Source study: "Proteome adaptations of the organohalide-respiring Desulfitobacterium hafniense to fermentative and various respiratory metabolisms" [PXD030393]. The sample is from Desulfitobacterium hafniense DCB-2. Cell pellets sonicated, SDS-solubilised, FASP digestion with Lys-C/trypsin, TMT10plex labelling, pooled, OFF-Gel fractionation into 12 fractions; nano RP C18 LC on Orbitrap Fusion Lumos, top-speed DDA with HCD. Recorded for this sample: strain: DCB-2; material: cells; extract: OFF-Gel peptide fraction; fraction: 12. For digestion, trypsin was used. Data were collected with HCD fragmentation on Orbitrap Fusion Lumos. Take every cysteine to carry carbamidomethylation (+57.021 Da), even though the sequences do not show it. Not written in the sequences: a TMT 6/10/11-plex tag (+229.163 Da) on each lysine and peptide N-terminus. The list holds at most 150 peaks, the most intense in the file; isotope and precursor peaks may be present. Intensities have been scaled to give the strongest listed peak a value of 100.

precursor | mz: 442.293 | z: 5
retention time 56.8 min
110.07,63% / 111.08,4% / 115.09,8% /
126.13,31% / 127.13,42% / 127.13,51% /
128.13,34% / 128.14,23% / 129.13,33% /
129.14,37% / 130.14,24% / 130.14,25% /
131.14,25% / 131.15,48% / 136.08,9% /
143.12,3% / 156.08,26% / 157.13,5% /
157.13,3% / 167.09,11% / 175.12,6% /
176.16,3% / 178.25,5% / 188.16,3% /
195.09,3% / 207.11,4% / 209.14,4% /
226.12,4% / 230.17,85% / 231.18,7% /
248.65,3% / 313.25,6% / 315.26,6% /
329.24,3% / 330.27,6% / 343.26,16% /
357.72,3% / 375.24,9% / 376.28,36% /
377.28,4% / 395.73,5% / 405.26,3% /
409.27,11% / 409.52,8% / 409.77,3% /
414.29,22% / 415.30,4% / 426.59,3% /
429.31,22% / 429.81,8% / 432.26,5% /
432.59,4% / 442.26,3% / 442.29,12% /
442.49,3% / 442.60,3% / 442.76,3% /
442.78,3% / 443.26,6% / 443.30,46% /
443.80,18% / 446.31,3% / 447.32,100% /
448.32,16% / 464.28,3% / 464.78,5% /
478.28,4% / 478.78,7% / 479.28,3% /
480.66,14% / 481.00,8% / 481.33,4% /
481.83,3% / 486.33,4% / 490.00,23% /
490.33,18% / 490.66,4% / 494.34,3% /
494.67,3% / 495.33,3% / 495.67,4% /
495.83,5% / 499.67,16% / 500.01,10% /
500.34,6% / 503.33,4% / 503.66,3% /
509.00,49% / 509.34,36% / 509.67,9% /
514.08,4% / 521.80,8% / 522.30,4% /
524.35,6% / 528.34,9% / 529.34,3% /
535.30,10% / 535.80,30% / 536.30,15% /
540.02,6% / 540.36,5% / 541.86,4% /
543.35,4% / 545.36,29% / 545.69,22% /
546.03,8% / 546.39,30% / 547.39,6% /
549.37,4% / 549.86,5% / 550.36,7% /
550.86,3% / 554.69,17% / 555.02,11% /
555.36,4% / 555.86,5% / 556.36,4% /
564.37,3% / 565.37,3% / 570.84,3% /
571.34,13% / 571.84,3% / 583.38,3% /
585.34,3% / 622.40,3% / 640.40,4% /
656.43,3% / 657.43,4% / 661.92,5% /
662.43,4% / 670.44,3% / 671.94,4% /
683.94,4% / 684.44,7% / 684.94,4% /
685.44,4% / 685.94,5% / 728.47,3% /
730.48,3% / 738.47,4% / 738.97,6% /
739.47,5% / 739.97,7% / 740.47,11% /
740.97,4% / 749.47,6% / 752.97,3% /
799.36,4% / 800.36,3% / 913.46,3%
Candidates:
#1 LANKPQKGHVAK, very strong, 99%
Chemical formula: C89[13C]16H179N23[15N]4O23
Calculated mass: 2206.4085 Da
Explained intensity: 62%
Bonds covered: 11 of 11
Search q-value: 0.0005
Source protein: Large ribosomal subunit protein uL3 (rplC, Q250N2)
Species: Desulfitobacterium hafniense
Precursor neutral mass: 2206.429 Da
Marked peaks: 376.28 [y1], 447.32 [y2], 546.39 [y3], 740.47 [y5], 549.37 [y6²⁺], 409.27 [y7³⁺], 661.92 [y8²⁺], 622.40 [y11³⁺], 343.26 [b1], 414.29 [b2], 528.34 [b3], 555.86 [b6²⁺], 490.00 [b7³⁺], 509.00 [b8³⁺], 554.69 [b9³⁺], 429.31 [y2-H2O], 315.26 [a1], 167.09 [GH-CO internal], 195.09 [GH internal], 226.12 [PQ internal], 486.33 [QK internal], 543.35 [ANK internal], 583.38 [KPQ internal], 640.40 [ANKP internal], 110.07 [immonium H], 230.17 [whole tag], 126.13 [reporter ion], 127.13 [reporter ion], 127.13 [reporter ion], 128.13 [reporter ion], 128.14 [reporter ion], 129.13 [reporter ion], 129.14 [reporter ion], 130.14 [reporter ion], 130.14 [reporter ion], 131.14 [reporter ion], 131.15 [reporter ion], 111.08 [immonium H M+1], 231.18 [whole tag M+1], 377.28 [y1 M+1], 415.30 [b2 M+1], 448.32 [y2 M+1], 490.33 [b7³⁺ M+1], 490.66 [b7³⁺ M+2], 509.34 [b8³⁺ M+1], 509.67 [b8³⁺ M+2], 529.34 [b3 M+1], 547.39 [y3 M+1], 555.02 [b9³⁺ M+1], 555.36 [b9³⁺ M+2], 556.36 [b6²⁺ M+1], 662.43 [y8²⁺ M+1]